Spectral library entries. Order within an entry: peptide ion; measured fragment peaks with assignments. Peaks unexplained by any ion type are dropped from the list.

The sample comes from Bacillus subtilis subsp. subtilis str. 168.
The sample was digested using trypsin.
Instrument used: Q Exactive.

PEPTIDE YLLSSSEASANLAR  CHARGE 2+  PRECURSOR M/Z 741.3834
x:136.076, rel:592, annotation:imm. Y
x:175.118, rel:86, annotation:y1
x:201.122, rel:83, annotation:LS internal
x:246.155, rel:38, annotation:y2
x:249.160, rel:999, annotation:a2
x:277.155, rel:648, annotation:b2
x:390.238, rel:43, annotation:b3
x:473.287, rel:58, annotation:y4
x:544.323, rel:65, annotation:y5
x:631.352, rel:118, annotation:y6
x:702.388, rel:240, annotation:y7
x:831.432, rel:65, annotation:y8
x:918.461, rel:170, annotation:y9
x:1005.492, rel:165, annotation:y10
x:1092.529, rel:486, annotation:y11
x:1205.611, rel:360, annotation:y12
Confidence: high, 99%

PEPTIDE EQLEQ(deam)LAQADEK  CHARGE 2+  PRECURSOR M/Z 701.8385
x:102.056, rel:206, annotation:a1
x:130.087, rel:128, annotation:y1-17
x:147.113, rel:210, annotation:y1
x:240.098, rel:999, annotation:b2-18
x:243.135, rel:400, annotation:LE internal
x:258.108, rel:577, annotation:b2
x:276.156, rel:220, annotation:y2
x:353.180, rel:487, annotation:b3-18
x:371.193, rel:148, annotation:b3
x:372.177, rel:184, annotation:LEQ(deam) internal
x:391.184, rel:112, annotation:y3
x:462.222, rel:339, annotation:y4
x:482.224, rel:109, annotation:b4-18
x:590.280, rel:209, annotation:y5
x:661.318, rel:506, annotation:y6
x:774.400, rel:258, annotation:y7
x:903.449, rel:229, annotation:y8
x:1032.484, rel:256, annotation:y9
x:1145.571, rel:438, annotation:y10
Confidence: high, 99%